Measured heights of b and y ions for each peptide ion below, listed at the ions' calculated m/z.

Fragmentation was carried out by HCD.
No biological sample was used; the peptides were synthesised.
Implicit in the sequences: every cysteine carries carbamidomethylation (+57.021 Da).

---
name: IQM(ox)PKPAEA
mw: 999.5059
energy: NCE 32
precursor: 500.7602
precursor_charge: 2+
peak_mz: [219.098,242.150,290.135,306.671,380.189,387.187,389.185,391.715,444.218,456.236,515.282,612.335,759.371,782.423,887.429,911.466]
i: [70,1000,30,30,40,860,240,20,170,50,320,960,860,50,80,40]
ion: ["y2","b2","y3","y6 2+","y7 2+","y4","b3","b7 2+","y8 2+","b8 2+","y5","y6","y7","b7","y8","b8"]

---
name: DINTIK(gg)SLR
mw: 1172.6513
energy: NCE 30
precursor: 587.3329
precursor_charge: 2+
peak_mz: [175.119,229.118,288.203,343.161,365.732,375.235,416.256,444.209,473.277,529.819,617.373,730.457,831.505,945.548]
i: [150,320,60,170,50,340,90,220,200,50,830,590,660,1000]
ion: ["y1","b2","y2","b3","y5 2+","y3","y6 2+","b4","y7 2+","y8 2+","y4","y5","y6","y7"]

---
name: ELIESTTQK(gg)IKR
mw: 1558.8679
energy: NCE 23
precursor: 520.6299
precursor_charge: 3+
peak_mz: [243.134,356.218,393.751,444.275,494.799,538.315,602.836,659.378,715.920]
i: [160,20,20,40,120,510,1000,560,20]
ion: ["b2","b3","y5 2+","y6 2+","y7 2+","y8 2+","y9 2+","y10 2+","y11 2+"]

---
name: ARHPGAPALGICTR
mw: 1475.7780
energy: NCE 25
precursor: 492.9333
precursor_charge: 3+
peak_mz: [175.119,228.146,260.143,275.144,276.167,295.662,303.655,344.188,360.197,365.204,379.706,436.197,436.248,444.242,464.759,479.761,519.279,521.301,549.281,556.798,590.316,601.317,606.303,719.387,758.406,790.424,871.490,887.477,928.511,958.514]
i: [20,30,130,30,20,360,20,150,110,200,750,140,320,740,180,40,50,40,140,180,790,20,1000,400,240,200,40,250,40,20]
ion: ["y1","b2","b5 2+","y4 2+","y2","b6 2+","y5 2+","b7 2+","y6 2+","b3","b8 2+","y3","b9 2+","y8 2+","b10 2+","y9 2+","b5","b11 2+","y4","y11 2+","b6","b12 2+","y5","y6","b8","y7","b9","y8","b10","y9"]

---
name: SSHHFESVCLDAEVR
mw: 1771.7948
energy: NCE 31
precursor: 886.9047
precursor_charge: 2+
peak_mz: [175.119,274.187,312.130,449.189,474.267,589.294,596.258,650.275,702.378,725.300,731.343,750.315,799.873,812.332,843.389,862.409,911.401,961.477,1048.509,1071.431,1177.552,1299.542,1324.620,1370.579,1461.679,1499.622,1598.738]
i: [150,270,330,320,360,60,110,30,50,120,530,20,250,30,40,200,30,100,380,40,620,80,1000,30,440,40,30]
ion: ["y1","y2","b3","b4","y4","y5","b5","b11 2+","y6","b6","y12 2+","b13 2+","y13 2+","b7","y14 2+","y7","b8","y8","y9","b9","y10","b11","y11","b12","y12","b13","y13"]

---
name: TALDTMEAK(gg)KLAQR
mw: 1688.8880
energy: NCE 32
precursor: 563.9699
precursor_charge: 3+
peak_mz: [173.092,175.119,286.176,303.178,374.215,401.203,429.269,464.788,487.299,529.309,594.830,615.394,633.291,645.353,694.366,702.867,759.409,794.927,857.532,928.569,1057.611,1188.652,1289.699]
i: [480,100,30,60,190,30,40,90,170,150,220,180,20,520,110,900,1000,160,120,150,110,20,20]
ion: ["b2","y1","b3","y2","y3","b4","y6 2+","y7 2+","y4","y8 2+","y9 2+","y5","b6","y10 2+","b12 2+","y11 2+","y12 2+","y13 2+","y6","y7","y8","y9","y10"]